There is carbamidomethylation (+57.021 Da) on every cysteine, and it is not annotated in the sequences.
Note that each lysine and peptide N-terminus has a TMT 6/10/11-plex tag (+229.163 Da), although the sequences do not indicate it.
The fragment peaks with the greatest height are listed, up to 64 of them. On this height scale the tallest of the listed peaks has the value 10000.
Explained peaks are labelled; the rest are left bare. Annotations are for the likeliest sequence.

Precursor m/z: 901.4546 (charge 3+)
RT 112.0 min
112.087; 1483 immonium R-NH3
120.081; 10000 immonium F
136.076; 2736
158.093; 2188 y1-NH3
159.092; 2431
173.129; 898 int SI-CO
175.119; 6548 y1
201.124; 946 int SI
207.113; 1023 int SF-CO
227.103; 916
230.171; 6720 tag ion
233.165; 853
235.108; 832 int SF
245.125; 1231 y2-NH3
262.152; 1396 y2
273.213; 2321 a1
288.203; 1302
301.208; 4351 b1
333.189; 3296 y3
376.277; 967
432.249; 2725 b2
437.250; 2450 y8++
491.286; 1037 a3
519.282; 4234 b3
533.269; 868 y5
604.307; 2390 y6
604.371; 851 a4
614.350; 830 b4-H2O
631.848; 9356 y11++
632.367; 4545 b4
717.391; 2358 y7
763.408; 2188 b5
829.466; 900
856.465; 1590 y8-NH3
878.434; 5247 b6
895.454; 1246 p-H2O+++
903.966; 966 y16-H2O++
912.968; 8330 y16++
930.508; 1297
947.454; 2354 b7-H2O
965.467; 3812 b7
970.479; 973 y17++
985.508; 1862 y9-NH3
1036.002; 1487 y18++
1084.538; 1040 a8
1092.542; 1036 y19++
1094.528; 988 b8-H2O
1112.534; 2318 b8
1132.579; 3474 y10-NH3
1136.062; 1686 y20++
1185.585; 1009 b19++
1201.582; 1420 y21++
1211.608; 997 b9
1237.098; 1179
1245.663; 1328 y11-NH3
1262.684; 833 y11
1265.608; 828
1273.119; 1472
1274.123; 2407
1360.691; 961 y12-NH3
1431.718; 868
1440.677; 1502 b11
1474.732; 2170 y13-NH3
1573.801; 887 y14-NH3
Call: AMSIMN[Deamidated]SFVNDIFERIAAEASR
Confidence: 99%
Other candidates: nothing close
PTMs: deamidation on N6 | Matched intensity: 87% | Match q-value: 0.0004 | Observed mass: 2701.342 Da | Order not shown by the fragments: N10-D11, I12-E14, A18-E19

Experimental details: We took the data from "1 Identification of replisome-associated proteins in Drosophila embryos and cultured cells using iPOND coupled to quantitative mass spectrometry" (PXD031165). Source species: Drosophila melanogaster. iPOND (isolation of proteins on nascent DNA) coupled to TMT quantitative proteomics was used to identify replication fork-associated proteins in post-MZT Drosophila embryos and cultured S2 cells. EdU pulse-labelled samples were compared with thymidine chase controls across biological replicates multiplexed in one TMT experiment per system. The digesting enzyme was trypsin. Fragmentation technique: HCD.